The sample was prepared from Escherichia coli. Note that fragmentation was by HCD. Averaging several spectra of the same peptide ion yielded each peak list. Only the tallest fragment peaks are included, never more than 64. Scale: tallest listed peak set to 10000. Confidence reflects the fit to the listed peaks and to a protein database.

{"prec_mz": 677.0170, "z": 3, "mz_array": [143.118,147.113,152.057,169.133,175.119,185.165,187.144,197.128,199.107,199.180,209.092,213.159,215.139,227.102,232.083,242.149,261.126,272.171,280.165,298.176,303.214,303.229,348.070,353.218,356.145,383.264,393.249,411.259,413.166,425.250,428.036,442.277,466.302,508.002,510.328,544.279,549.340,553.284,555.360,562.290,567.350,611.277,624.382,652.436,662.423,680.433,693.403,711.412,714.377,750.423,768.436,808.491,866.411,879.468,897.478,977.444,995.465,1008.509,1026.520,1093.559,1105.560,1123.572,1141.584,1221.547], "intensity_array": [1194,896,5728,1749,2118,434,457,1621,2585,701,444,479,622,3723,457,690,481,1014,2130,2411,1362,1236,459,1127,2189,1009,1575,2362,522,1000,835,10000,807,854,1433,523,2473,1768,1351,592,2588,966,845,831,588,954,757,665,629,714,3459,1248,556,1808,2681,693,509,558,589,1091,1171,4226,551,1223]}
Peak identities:
- a2, 169.133
- y1, 175.119
- IV-CO internal, 185.165
- TI-CO internal, 187.144
- b2, 197.128
- PE-CO internal, 199.107
- PE-H2O internal, 209.092
- IV internal, 213.159
- TI internal, 215.139
- PE internal, 227.102
- LQ internal, 242.149
- b3-H2O, 280.165
- b3, 298.176
- PEE internal, 356.145
- a4, 383.264
- b4-H2O, 393.249
- b4, 411.259
- PEEG internal, 413.166
- y4-NH3, 425.250
- y4, 442.277
- b5, 510.328
- b6-H2O, 549.340
- y5, 555.360
- y11-H3PO4++, 562.290
- b6, 567.350
- y11++, 611.277
- y6-H3PO4, 624.382
- a7, 652.436
- b7-H2O, 662.423
- b7, 680.433
- y7-H3PO4, 711.412
- y8-H3PO4, 768.436
- b8, 808.491
- y8, 866.411
- y9-H3PO4, 897.478
- y9-H2O, 977.444
- y10-H3PO4, 1026.520
- y11-H3PO4, 1123.572
- y11, 1221.547
ID: PVTIVGLQPEEGSS(ph)IPGIR
Confidence in the match: 80%
Other candidates: PVTIVGLQPEEGS(ph)SIPGIR (prob. 15%)
Species: Escherichia coli